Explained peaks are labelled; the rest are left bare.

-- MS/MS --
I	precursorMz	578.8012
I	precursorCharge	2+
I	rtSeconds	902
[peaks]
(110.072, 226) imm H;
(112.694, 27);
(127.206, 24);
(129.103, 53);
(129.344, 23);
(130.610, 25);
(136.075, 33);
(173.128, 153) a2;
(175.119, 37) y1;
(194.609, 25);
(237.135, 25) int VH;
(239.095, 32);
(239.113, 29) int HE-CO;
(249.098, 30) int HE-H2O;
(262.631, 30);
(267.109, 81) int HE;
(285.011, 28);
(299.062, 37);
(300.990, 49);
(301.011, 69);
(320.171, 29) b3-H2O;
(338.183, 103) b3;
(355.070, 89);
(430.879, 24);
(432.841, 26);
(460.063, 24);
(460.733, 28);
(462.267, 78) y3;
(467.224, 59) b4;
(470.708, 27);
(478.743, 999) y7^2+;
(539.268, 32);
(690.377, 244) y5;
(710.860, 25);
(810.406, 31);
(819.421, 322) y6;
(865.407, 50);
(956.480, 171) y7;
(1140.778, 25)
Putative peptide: TVHELDK[Carboxymethyl]TR
Assignment confidence: leaning

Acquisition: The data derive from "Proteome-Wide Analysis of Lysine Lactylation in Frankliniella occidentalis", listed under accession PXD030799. The sample originates from Frankliniella sp. BIOUG14947-G11. Survey of lysine lactylation across the proteome of the western flower thrips, a vector of plant viruses. Whole thrips proteins were digested and lactylated peptides were enriched with an anti-lactyllysine antibody; there are no experimental groups. Sample details: material: whole insect; extract: anti-lactyllysine immunoaffinity enrichment. Enzyme: trypsin. Which instrument and fragmentation? Q Exactive HF and HCD.